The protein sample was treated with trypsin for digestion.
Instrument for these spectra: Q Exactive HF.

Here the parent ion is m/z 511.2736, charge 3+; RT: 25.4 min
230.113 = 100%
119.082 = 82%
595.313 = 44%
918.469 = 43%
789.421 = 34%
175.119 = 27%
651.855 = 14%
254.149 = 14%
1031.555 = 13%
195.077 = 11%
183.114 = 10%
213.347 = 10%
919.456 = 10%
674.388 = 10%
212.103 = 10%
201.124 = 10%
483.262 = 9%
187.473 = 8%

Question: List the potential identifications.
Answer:
1. TQLSALEDDQKKR [99%]

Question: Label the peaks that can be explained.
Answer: [(175.119, "y1+"), (183.114, "internal LS-H2O"), (201.124, "internal LS"), (212.103, "b2-H2O+"), (230.113, "b2+"), (483.262, "b5-H2O+"), (595.313, "y10++"), (651.855, "y11++"), (674.388, "y5+"), (789.421, "y6+"), (918.469, "y7+"), (1031.555, "y8+")]